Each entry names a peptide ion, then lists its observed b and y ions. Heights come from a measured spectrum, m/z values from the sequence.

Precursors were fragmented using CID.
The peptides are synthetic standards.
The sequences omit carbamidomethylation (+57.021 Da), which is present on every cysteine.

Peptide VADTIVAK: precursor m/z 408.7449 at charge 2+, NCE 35
147.1128: 200 [y1]
171.1128: 2800 [b2]
218.1499: 300 [y2]
286.1397: 500 [b3]
317.2183: 300 [y3]
359.2107: 200 [y7²⁺]
387.1874: 1500 [b4]
430.3024: 300 [y4]
500.2715: 200 [b5]
531.3501: 800 [y5]
599.3399: 200 [b6]
646.3770: 9999 [y6]
670.3770: 200 [b7]
717.4141: 2300 [y7]

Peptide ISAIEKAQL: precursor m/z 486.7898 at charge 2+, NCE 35
201.1234: 3501 [b2]
260.1605: 400 [y2]
272.1605: 1800 [b3]
331.1976: 300 [y3]
351.2133: 200 [y6²⁺]
357.2133: 3401 [b7²⁺]
385.2445: 2900 [b4]
386.7318: 1500 [y7²⁺]
421.2425: 4699 [b8²⁺]
430.2478: 1500 [y8²⁺]
459.2926: 1999 [y4]
514.2871: 1200 [b5]
588.3351: 8598 [y5]
642.3821: 500 [b6]
701.4192: 4699 [y6]
713.4192: 1300 [b7]
772.4564: 9999 [y7]
841.4778: 2800 [b8]
859.4883: 2800 [y8]

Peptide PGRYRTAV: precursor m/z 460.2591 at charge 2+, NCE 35
155.0815: 200 [b2]
189.1234: 200 [y2]
311.1826: 900 [b3]
315.6772: 2099 [b5²⁺]
366.2010: 1000 [b6²⁺]
383.2219: 1300 [y6²⁺]
401.7196: 4099 [b7²⁺]
411.7327: 9999 [y7²⁺]
446.2722: 600 [y4]
609.3355: 2099 [y5]
630.3470: 500 [b5]
765.4366: 100 [y6]
802.4318: 300 [b7]
822.4581: 400 [y7]

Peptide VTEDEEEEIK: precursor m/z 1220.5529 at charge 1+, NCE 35
389.2395: 600 [y3]
445.1929: 500 [b4]
518.2820: 3300 [y4]
574.2355: 700 [b5]
647.3246: 2199 [y5]
703.2781: 1400 [b6]
776.3672: 7997 [y6]
832.3207: 3000 [b7]
891.3942: 6000 [y7]
961.3633: 9999 [b8]
1020.4368: 3200 [y8]
1074.4474: 4899 [b9]
1121.4845: 1300 [y9]

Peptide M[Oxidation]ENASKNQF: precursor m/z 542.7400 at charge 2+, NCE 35
166.0863: 517 [y1]
277.0853: 2241 [b2]
294.1448: 517 [y2]
391.1282: 1207 [b3]
396.1713: 690 [b7²⁺]
404.7010: 2585 [y7²⁺]
408.1878: 1723 [y3]
460.2005: 9999 [b8²⁺]
462.1653: 3276 [b4]
469.2223: 1034 [y8²⁺]
536.2827: 862 [y4]
549.1973: 690 [b5]
623.3148: 2241 [y5]
677.2923: 1034 [b6]
694.3519: 1207 [y6]
791.3352: 2069 [b7]
808.3948: 1897 [y7]
919.3938: 517 [b8]

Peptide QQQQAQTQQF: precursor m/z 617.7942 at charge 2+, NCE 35
257.1244: 400 [b2]
294.1448: 1999 [y2]
385.1830: 400 [b3]
422.2034: 700 [y3]
513.2416: 1000 [b4]
523.2511: 8500 [y4]
584.2787: 2199 [b5]
651.3097: 1700 [y5]
712.3373: 9999 [b6]
722.3468: 1100 [y6]
813.3849: 1200 [b7]
850.4053: 500 [y7]
941.4435: 2800 [b8]

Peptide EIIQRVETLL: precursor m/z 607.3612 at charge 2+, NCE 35
243.1339: 600 [b2]
245.1860: 1300 [y2]
346.2336: 1200 [y3]
356.2180: 400 [b3]
434.7480: 200 [b7²⁺]
475.2762: 900 [y4]
484.2766: 600 [b4]
485.2718: 3999 [b8²⁺]
486.2979: 1100 [y8²⁺]
541.8138: 9999 [b9²⁺]
574.3447: 500 [y5]
640.3777: 700 [b5]
730.4457: 1100 [y6]
739.4461: 1700 [b6]
858.5043: 1200 [y7]
868.4887: 3300 [b7]
969.5364: 3501 [b8]
971.5884: 1200 [y8]
1082.6205: 700 [b9]

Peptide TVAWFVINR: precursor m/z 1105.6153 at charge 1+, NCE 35
402.2459: 3659 [y3]
458.2398: 1219 [b4]
501.3144: 5366 [y4]
605.3082: 9999 [b5]
648.3828: 3659 [y5]
704.3766: 8046 [b6]
817.4607: 7558 [b7]
834.4621: 5122 [y6]
905.4992: 4389 [y7]
931.5036: 488 [b8]
1004.5676: 3415 [y8]

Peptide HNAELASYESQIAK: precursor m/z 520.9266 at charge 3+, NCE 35
218.1499: 800 [y2]
226.5981: 200 [b4²⁺]
252.1091: 100 [b2]
283.1401: 300 [b5²⁺]
318.6586: 2700 [b6²⁺]
331.2340: 800 [y3]
338.1872: 400 [y6²⁺]
362.1747: 3100 [b7²⁺]
419.7189: 3701 [y7²⁺]
443.7063: 3999 [b8²⁺]
452.1888: 1200 [b4]
459.2926: 1000 [y4]
463.2349: 2700 [y8²⁺]
498.7535: 3899 [y9²⁺]
508.2276: 9999 [b9²⁺]
546.3246: 5800 [y5]
551.7437: 1000 [b10²⁺]
555.2955: 100 [y10²⁺]
565.2729: 2400 [b5]
615.7729: 1000 [b11²⁺]
619.8168: 200 [y11²⁺]
636.3100: 4099 [b6]
655.3353: 200 [y12²⁺]
672.3149: 3100 [b12²⁺]
675.3672: 8798 [y6]
707.8335: 5400 [b13²⁺]
723.3420: 3798 [b7]
838.4305: 2900 [y7]
886.4053: 400 [b8]
925.4625: 900 [y8]

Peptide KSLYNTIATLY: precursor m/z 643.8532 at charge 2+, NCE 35
295.1652: 3928 [y2]
396.2129: 1786 [y3]
467.2500: 2500 [y4]
492.2816: 1428 [b4]
496.7742: 2857 [b9²⁺]
553.3162: 9999 [b10²⁺]
580.3341: 714 [y5]
606.3246: 714 [b5]
681.3818: 357 [y6]
707.3723: 1071 [b6]
820.4564: 5000 [b7]
891.4935: 4642 [b8]
992.5411: 9999 [b9]
1105.6252: 6071 [b10]